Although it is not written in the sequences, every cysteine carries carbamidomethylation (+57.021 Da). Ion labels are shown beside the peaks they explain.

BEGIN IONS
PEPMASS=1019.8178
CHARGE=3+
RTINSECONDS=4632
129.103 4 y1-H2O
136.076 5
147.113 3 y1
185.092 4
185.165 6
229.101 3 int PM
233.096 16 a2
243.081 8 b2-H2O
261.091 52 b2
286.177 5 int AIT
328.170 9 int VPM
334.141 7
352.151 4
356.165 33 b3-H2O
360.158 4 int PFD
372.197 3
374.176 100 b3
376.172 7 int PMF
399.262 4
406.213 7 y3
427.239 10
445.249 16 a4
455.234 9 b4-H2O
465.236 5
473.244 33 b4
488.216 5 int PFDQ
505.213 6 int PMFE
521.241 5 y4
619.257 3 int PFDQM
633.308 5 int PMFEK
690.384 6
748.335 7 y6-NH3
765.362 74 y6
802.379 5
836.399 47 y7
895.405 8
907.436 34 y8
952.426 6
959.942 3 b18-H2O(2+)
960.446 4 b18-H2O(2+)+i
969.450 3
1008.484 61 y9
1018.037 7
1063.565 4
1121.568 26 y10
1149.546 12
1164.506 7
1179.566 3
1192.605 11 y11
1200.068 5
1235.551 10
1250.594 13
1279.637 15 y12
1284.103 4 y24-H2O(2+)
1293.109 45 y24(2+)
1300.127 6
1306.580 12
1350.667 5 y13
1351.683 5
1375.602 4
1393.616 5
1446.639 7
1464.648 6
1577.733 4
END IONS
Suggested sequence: EMLVPMFEKDFGPDAASAITAAPFDQMK, probability 99%
Modifications: none
Chemical formula: C137H209N31O42S3
Calculated mass: 3056.4334 Da
Precursor error: -0.6 ppm
Matched intensity: 78%
Bonds covered: 14 of 27
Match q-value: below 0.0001

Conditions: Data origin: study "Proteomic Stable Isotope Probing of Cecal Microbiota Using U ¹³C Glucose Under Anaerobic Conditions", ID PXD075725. Sample details: organism: mouse cecal microbiota; treatment: 100% U-13C glucose labelling; medium: deoxygenated M9 medium with 0.3 g/L sodium thioglycolate; setting: anaerobic incubation. The digestion used trypsin. Run on Orbitrap Fusion Lumos, fragmented with HCD.